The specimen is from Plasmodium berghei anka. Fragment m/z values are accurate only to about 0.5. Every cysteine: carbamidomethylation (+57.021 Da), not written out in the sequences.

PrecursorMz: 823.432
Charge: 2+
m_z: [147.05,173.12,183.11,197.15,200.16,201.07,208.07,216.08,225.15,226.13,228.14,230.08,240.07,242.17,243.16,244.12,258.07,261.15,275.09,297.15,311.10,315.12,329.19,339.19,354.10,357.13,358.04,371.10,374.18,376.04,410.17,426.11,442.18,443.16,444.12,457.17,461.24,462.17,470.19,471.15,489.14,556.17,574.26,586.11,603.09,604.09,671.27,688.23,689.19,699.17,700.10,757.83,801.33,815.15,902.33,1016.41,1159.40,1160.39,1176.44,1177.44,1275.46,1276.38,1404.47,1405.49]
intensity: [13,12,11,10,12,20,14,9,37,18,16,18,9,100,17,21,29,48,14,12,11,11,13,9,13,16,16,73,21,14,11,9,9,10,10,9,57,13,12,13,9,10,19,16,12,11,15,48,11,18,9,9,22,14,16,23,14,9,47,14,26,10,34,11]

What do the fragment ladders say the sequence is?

Precursor neutral mass is 1644.849 Da (m/z 823.432, charge state 2+).

y series (read from the C-terminus; start 19.018, water plus a proton):
y1 147.05: +128.03 = K/Q
y2 261.15: +114.10 = N
y3 374.18: +113.03 = L/I
y4 461.24: +87.06 = S
y5 574.26: +113.02 = L/I
y6 688.23: +113.97 = N
y7 801.33: +113.10 = L/I
y8 902.33: +101.00 = T
y9 1016.41: +114.08 = N
y10 1176.44: +160.03 = C(+57.02)
y11 1275.46: +99.02 = V
y12 1404.47: +129.01 = E
Last y ion to whole peptide (MH+): 241.39 = a gap that may be K/Q + L/I (this step gives no order)

b series from the N-terminal end, starting value H+ (1.007):
b2 242.17: +241.16 = a gap that may be K/Q + L/I (this step gives no order)
b3 371.10: +128.93 = E
b4 470.19: +99.09 = V

Result: [gap 241.16]EVCNTLNLSLN(K/Q), incomplete where a mass is shown. Any L could be I.

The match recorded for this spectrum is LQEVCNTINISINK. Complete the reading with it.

- LQ: calculated 241.143, observed 241.16
Calculated mass 1644.851 Da; observed 1644.849 Da.

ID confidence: confident
Explained peaks: y1 (147.05) | b2-NH3 (225.15) | b2 (242.17) | y2 (261.15) | b3-NH3 (354.10) | y3-NH3 (357.13) | b3 (371.10) | y3 (374.18) | a4 (442.18) | y4-NH3 (444.12) | y4 (461.24) | y4 M+1 (462.17) | b4 (470.19) | y5-H2O (556.17) | y5 (574.26) | y6-NH3 (671.27) | y6 (688.23) | y6 M+1 (689.19) | y7 (801.33) | y8 (902.33) | y9 (1016.41) | y10-NH3 (1159.40) | y10-NH3 M+1 (1160.39) | y10 (1176.44) | y10 M+1 (1177.44) | y11 (1275.46) | y11 M+1 (1276.38) | y12 (1404.47) | y12 M+1 (1405.49)